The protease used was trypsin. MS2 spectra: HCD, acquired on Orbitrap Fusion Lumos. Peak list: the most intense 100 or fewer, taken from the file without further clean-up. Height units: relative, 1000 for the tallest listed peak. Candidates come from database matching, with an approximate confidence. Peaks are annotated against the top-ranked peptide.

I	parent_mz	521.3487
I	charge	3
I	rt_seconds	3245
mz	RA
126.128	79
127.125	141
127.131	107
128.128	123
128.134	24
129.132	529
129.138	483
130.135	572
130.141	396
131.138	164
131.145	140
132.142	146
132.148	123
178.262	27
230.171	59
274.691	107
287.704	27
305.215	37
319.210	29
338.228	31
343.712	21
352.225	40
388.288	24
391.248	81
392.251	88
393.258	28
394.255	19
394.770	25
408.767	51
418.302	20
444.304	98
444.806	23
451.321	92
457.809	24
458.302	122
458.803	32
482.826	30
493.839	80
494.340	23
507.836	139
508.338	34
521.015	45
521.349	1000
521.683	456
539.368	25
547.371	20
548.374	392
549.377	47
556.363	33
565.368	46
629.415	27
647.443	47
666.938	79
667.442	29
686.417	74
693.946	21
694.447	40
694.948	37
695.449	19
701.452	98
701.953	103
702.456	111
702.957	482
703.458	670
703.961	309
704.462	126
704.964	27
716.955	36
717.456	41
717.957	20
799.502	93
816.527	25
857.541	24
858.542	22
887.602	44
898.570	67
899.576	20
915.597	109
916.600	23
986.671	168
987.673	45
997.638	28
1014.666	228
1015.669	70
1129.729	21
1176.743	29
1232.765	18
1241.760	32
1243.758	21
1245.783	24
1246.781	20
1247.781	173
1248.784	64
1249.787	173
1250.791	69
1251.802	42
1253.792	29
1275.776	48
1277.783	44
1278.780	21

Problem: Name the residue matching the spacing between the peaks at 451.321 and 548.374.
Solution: Gap 97.053: proline (P), residue mass 97.053.

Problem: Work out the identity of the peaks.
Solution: 126.128 tag reporter, 127.125 tag reporter, 127.131 tag reporter, 128.128 tag reporter, 128.134 tag reporter, 129.132 tag reporter, 129.138 tag reporter, 130.135 tag reporter, 130.141 tag reporter, 131.138 tag reporter, 131.145 tag reporter, 132.142 tag reporter, 132.148 tag reporter, 274.691 y2^2+, 287.704 b2^2+, 305.215 whole tag, 343.712 b3-NH3^2+, 352.225 b3^2+, 408.767 b4^2+, 418.302 b1, 451.321 y1, 458.302 b5^2+, 458.803 b5^2+ M+1, 507.836 b6^2+, 508.338 b6^2+ M+1, 521.349 precursor^3+, 521.683 precursor^3+ M+1, 548.374 y2, 549.377 y2 M+1, 556.363 b7^2+, 647.443 y3, 686.417 b3-NH3, 799.502 b4-NH3, 816.527 b4, 887.602 a5, 898.570 b5-NH3, 899.576 b5-NH3 M+1, 915.597 b5, 916.600 b5 M+1, 986.671 a6, 987.673 a6 M+1, 997.638 b6-NH3, 1014.666 b6, 1015.669 b6 M+1

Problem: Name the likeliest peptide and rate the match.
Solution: [TMTpro]-LRELVVPK[TMTpro] (confidence 99%)

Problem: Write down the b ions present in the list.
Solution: b1, b2, b3, b4, b5, b6 and b7.